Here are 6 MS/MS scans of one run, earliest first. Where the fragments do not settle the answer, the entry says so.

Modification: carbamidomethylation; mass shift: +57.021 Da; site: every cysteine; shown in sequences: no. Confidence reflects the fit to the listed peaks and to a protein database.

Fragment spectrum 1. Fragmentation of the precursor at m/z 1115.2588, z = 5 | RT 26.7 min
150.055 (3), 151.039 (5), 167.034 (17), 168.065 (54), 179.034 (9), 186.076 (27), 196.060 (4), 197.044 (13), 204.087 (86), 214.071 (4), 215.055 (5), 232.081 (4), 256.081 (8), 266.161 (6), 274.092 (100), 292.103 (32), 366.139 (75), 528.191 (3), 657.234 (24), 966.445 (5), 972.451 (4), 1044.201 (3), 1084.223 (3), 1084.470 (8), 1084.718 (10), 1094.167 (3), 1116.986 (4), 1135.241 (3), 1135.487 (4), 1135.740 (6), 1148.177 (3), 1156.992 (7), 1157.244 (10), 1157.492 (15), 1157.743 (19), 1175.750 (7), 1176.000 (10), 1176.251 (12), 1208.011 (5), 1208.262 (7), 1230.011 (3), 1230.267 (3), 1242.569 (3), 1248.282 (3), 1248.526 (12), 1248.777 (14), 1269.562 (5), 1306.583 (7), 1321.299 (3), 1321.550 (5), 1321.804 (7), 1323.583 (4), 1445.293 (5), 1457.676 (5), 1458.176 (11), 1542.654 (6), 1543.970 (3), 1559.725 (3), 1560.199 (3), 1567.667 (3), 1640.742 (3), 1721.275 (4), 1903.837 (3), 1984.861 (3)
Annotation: no assignments
Proposed sequence: none found

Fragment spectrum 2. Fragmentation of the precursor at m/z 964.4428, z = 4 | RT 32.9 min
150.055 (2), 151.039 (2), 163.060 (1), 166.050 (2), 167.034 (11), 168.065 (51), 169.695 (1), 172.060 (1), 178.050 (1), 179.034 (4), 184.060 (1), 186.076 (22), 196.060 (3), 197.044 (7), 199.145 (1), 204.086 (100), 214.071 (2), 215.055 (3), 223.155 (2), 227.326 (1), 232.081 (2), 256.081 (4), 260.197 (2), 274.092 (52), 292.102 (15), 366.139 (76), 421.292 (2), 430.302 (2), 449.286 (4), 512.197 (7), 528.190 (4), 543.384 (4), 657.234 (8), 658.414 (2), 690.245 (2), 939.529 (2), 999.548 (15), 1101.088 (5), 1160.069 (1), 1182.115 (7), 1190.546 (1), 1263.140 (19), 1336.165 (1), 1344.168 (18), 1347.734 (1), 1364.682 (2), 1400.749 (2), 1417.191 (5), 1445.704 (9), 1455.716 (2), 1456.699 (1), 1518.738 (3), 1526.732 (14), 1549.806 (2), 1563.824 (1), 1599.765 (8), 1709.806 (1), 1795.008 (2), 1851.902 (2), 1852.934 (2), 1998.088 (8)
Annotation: 260.197 [y(2)+ +IK], 430.302 [y(4)+ +GL], 543.384 [y(5)+ +I], 658.414 [y(6)+ +D], 199.145 [b(2)+ +VV], 449.286 [b(4)+ +LH], 421.292 [a(4)+], 168.065 [oxonium HexNAc-2H2O], 186.076 [oxonium HexNAc-H2O], 204.086 [oxonium HexNAc], 274.092 [oxonium NeuAc-H2O], 292.102 [oxonium NeuAc], 366.139 [oxonium HexHexNAc], 512.197 [oxonium HexHexNAcFuc], 528.190 [oxonium Hex2HexNAc], 657.234 [oxonium HexHexNAcNeuAc], 999.548 [Y1++], 1101.088 [Y2++], 1182.115 [Y3++], 1263.140 [Y4++], 1344.168 [Y5++], 1795.008 [Y0+], 1998.088 [Y1+]
Proposed sequence: VVLHPN(+2059.73)YSQVDIGLIK (0.90)

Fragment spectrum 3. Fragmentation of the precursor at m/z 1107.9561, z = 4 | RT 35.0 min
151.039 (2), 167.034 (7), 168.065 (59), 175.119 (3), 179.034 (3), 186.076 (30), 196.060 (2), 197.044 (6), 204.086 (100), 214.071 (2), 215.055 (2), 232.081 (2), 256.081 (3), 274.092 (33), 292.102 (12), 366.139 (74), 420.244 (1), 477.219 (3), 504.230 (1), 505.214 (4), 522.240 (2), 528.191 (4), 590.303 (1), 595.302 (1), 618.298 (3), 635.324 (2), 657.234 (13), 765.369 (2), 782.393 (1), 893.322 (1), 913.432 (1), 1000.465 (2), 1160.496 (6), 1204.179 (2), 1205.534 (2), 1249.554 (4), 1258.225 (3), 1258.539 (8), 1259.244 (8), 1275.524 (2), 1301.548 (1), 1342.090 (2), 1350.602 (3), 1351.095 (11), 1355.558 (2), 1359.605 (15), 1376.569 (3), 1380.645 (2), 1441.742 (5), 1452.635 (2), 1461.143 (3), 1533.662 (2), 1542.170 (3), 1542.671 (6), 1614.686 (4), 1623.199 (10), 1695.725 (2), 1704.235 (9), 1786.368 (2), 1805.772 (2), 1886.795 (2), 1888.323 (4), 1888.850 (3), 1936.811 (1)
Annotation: 175.119 [y(1)+ +R], 595.302 [y(4)+ +CLF], 913.432 [y(7)+ +GNF], 1000.465 [y(8)+ +S], 1160.496 [y(9)+ +C], 1275.524 [y(10)+ +D], 1376.569 [y(11)+ +T], 522.240 [b(4)+], 635.324 [b(5)+ +L], 782.393 [b(6)+ +F], 504.230 [b(4)-H2O+], 505.214 [b(4)-NH3+], 618.298 [b(5)-NH3+], 765.369 [b(6)-NH3+], 168.065 [oxonium HexNAc-2H2O], 186.076 [oxonium HexNAc-H2O], 204.086 [oxonium HexNAc], 274.092 [oxonium NeuAc-H2O], 292.102 [oxonium NeuAc], 366.139 [oxonium HexHexNAc], 528.191 [oxonium Hex2HexNAc], 657.234 [oxonium HexHexNAcNeuAc], 1359.605 [Y1++], 1461.143 [Y2++], 1542.170 [Y3++], 1623.199 [Y4++], 1704.235 [Y5++], 1542.671 [Y3++ iso1]
Proposed sequence: QQQHLFGSNVTDCSGNFCLFR with an N-glycan of composition HexNAc4Hex5NeuAc1 (+1913.677 Da) (unlocalised) (0.90)

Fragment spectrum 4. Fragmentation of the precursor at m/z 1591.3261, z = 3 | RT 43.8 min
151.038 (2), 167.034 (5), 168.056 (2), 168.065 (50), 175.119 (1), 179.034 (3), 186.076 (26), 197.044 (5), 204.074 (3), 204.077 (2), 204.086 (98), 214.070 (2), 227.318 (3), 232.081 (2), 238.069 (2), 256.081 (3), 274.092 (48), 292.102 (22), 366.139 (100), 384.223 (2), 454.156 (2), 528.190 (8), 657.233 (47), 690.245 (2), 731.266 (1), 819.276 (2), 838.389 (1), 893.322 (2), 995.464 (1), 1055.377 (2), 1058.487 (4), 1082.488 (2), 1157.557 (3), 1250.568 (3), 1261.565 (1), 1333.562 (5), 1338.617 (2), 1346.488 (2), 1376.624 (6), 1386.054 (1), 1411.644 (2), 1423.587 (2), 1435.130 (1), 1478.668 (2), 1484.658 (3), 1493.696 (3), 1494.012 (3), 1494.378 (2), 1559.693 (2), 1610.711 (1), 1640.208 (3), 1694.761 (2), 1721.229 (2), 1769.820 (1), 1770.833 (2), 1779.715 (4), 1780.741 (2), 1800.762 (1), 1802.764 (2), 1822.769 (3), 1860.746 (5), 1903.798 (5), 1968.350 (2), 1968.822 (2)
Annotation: 175.119 [y(1)+ +R], 1903.798 [y(16)+], 384.223 [b(4)+], 995.464 [b(9)+], 1082.488 [b(10)+ +S], 1694.761 [b(15)+], 838.389 [y(7)-NH3+], 1250.568 [b(11)-H2O+], 168.065 [oxonium HexNAc-2H2O], 186.076 [oxonium HexNAc-H2O], 204.086 [oxonium HexNAc], 366.139 [oxonium HexHexNAc], 528.190 [oxonium Hex2HexNAc], 1376.624 [Y1++], 1640.208 [Y4++], 1721.229 [Y5++]
Proposed sequence: ALQAVYSMMSWPDDVPPEGWNR with an N-glycan of about 2223 Da, composition not settled (0.90)

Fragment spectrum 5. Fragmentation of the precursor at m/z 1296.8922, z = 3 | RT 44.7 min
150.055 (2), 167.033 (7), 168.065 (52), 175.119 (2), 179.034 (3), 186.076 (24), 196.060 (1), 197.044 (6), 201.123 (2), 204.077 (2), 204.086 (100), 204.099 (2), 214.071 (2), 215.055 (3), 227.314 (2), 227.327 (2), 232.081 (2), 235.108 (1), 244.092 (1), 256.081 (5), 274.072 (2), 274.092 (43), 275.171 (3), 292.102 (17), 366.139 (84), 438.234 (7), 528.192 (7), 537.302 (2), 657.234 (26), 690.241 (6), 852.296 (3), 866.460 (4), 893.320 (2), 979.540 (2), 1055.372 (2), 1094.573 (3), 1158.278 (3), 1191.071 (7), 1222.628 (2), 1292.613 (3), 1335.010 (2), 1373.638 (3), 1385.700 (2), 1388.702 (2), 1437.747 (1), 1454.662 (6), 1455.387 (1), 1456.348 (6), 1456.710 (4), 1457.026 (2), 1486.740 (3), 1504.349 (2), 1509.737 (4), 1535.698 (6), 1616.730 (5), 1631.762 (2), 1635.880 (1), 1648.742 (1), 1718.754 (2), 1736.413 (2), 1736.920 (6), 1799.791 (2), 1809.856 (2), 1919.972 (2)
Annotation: 275.171 [y(3)+ +GAK], 438.234 [y(4)+ +Y], 537.302 [y(5)+ +V], 866.460 [y(8)+ +SEL], 979.540 [y(9)+ +I], 1094.573 [y(10)+ +D], 1222.628 [y(11)+ +Q], 1385.700 [y(12)+ +Y], 1486.740 [y(13)+ +T], 201.123 [b(2)+ +SL], 168.065 [oxonium HexNAc-2H2O], 186.076 [oxonium HexNAc-H2O], 204.086 [oxonium HexNAc], 274.092 [oxonium NeuAc-H2O], 292.102 [oxonium NeuAc], 366.139 [oxonium HexHexNAc], 528.192 [oxonium Hex2HexNAc], 657.234 [oxonium HexHexNAcNeuAc], 1191.071 [Y1++], 1292.613 [Y2++], 1373.638 [Y3++], 1454.662 [Y4++], 1535.698 [Y5++], 244.092 [NE internal]
Proposed sequence: SLTFN(+1710.60)ETYQDISELVYGAK (0.90)

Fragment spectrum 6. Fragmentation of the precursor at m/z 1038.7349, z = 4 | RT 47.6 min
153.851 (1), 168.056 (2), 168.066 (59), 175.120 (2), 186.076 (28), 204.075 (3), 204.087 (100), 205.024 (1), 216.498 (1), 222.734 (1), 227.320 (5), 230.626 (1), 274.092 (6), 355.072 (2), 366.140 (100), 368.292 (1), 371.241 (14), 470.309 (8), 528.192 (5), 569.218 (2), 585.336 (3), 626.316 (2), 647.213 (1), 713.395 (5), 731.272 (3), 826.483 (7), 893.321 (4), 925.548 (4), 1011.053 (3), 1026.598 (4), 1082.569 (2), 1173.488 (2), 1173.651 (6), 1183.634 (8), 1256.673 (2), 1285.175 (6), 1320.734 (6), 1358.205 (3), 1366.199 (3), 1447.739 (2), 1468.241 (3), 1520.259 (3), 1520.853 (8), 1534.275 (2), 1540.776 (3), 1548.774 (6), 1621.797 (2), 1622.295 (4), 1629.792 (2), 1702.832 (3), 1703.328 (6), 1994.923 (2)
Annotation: 175.120 [y(1)+ +R], 371.241 [y(3)+ +PV], 470.309 [y(4)+ +V], 585.336 [y(5)+ +D], 713.395 [y(6)+ +Q], 826.483 [y(7)+ +L], 925.548 [y(8)+ +V], 1026.598 [y(9)+ +T], 1320.734 [y(11)+ +FF], 1520.853 [y(13)+ +SL], 626.316 [b(6)-NH3+], 168.066 [oxonium HexNAc-2H2O], 186.076 [oxonium HexNAc-H2O], 204.087 [oxonium HexNAc], 366.140 [oxonium HexHexNAc], 528.192 [oxonium Hex2HexNAc], 1183.634 [Y1++], 1285.175 [Y2++], 1366.199 [Y3++]
Proposed sequence: VSNQTLSLFFTVLQDVPVR plus an N-glycan near 1988 Da; its composition is open, taking the precursor as the M+1 isotope peak (0.90)

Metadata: The sample: material: plasma. Digestion was done with trypsin. The fragmentation method was HCD.